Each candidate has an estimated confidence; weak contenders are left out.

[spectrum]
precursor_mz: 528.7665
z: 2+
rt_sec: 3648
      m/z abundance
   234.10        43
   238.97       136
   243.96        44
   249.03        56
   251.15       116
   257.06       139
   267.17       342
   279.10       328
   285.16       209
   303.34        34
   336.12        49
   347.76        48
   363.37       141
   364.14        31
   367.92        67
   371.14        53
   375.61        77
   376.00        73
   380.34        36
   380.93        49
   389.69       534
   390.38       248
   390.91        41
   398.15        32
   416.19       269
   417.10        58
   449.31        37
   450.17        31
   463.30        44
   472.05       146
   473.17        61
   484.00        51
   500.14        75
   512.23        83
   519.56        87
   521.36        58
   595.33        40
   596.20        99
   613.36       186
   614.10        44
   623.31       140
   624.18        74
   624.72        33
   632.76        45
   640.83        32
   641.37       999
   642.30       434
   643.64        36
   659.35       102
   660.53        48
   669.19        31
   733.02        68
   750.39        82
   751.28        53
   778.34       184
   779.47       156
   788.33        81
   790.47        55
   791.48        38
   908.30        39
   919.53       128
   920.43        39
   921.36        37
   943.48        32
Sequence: HENFLHFL (prob. 99%)
Formula: C51H69N13O12; Calculated monoisotopic mass: 1055.5189 Da; Bonds covered: 4 of 7; Peptide ends: one end was not made by the enzyme; Order not shown by the fragments: N3-L5, F7-L8
Identified fragments:
b5: 641.37
b6++: 389.69
b5 M+1: 642.30
b2: 267.17
y2: 279.10
y3: 416.19
a5: 613.36
b6: 778.34
b5-H2O: 623.31
y7: 919.53
a6: 750.39
b5-H2O M+1: 624.18
y3 M+1: 417.10
b2-H2O: 249.03
y6: 790.47
y7 M+1: 920.43

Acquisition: The analysed material came from Arabidopsis thaliana. The sample: genotype: DCS5 overexpression (YFP tag); treatment: immunoprecipitation bait DCS5 (YFP tag). The protein sample was treated with trypsin for digestion. Acquired on Orbitrap Fusion with HCD. Low-resolution MS/MS; allow 0.5 m/z on fragment masses.